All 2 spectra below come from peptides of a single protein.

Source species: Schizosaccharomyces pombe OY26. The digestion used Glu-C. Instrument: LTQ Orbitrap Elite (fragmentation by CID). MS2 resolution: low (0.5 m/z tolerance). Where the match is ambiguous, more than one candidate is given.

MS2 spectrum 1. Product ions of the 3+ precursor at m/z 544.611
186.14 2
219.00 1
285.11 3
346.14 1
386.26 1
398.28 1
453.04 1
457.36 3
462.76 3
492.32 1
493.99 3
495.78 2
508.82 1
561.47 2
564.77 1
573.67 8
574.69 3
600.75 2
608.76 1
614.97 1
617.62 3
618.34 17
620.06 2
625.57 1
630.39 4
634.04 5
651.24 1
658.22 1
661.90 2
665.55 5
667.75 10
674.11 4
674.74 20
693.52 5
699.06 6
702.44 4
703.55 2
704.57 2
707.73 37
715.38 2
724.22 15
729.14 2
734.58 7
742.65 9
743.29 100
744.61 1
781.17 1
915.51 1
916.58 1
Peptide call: ANVLISRPHDYFAE 99%
Interpreted peaks: y11 2+ (674.74), y12 2+ +V (724.22), b2 +AN (186.14), b3 +V (285.11), b11 2+ (634.04), b12 2+ +F (707.73), b13 2+ +A (743.29), y11-H2O 2+ (665.55)

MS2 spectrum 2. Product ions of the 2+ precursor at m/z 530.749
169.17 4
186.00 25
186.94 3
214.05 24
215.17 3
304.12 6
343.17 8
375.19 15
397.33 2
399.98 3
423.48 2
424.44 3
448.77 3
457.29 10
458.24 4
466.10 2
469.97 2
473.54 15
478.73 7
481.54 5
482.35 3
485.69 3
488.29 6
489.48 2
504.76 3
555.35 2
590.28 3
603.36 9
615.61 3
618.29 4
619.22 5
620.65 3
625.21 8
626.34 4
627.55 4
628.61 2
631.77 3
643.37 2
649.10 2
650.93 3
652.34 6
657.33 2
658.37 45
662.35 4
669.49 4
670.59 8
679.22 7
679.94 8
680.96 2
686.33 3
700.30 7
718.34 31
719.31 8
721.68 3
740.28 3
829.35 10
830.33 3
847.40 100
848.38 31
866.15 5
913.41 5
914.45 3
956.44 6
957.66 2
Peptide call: NVEDDLARE 99%
Interpreted peaks: y2 +RE (304.12), y3 +A (375.19), y4 +L (488.29), y5 +D (603.36), y6 +D (718.34), y7 +E (847.40), y8 2+ +V (473.54), b2 +NV (214.05), b3 +E (343.17), b4 +D (458.24), b6 +DL (686.33), b8 +AR (913.41), b8 2+ (457.29), y6-H2O (700.30), y7-H2O (829.35), b7-NH3 (740.28), a2 (186.00), y4 iso1 (489.48), y6 iso1 (719.31), y7 iso1 (848.38), b8 iso1 (914.45)

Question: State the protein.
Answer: Probable rRNA-processing protein ebp2 (ebp2, O13802).

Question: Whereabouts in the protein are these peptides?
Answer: NVEDDLARE (131-139), ANVLISRPHDYFAE (160-173).

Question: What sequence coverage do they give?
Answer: They cover 23 of 333 residues (7%).